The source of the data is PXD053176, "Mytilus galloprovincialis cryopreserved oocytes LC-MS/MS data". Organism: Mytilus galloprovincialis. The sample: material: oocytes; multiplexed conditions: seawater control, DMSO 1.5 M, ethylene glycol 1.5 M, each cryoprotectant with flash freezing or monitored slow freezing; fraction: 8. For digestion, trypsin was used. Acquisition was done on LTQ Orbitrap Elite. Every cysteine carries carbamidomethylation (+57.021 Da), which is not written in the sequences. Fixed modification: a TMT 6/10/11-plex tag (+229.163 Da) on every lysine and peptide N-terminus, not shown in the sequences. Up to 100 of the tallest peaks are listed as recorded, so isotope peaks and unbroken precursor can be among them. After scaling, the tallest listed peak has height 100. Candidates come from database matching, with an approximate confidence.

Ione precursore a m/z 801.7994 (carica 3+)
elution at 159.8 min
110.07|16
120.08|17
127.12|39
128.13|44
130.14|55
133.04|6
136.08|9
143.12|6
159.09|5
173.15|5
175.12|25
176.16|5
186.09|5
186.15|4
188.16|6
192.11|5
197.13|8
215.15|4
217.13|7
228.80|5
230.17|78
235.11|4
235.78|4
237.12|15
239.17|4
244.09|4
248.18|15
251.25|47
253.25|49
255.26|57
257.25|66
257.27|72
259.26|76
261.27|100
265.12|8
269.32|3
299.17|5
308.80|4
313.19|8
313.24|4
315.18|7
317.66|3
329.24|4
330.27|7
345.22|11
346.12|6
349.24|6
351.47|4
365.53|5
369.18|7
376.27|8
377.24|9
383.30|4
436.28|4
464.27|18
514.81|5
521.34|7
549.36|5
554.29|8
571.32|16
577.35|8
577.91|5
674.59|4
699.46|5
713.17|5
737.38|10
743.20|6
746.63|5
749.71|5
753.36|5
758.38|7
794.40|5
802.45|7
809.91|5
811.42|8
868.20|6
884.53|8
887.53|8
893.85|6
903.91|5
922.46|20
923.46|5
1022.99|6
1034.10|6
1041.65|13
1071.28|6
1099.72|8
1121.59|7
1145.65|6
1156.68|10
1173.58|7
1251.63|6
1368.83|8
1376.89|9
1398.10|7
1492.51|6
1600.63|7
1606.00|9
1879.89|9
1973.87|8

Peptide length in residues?
The peptide has 17 residues.

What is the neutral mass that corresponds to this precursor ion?
Mass (neutral) 2402.376 Da, computed as (m/z − 1.00728) × 3.

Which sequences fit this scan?
FSLCGQIVIDKLPEGLR [99%]

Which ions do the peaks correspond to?
ion	m/z
Imm-F	120.08
reporter ion	127.12
reporter ion	128.13
reporter ion	130.14
Imm-C(cam)	133.04
y1	175.12
cleaved tag	230.17
y3	345.22
a1	349.24
b1	377.24
a2	436.28
b2	464.27
y7(2+)	521.34
a3	549.36
y5-NH3	554.29
y5	571.32
b3	577.35
b4	737.38
b5	794.40
b6	922.46
b6 iso1	923.46
y7	1041.65
y8	1156.68
y10	1368.83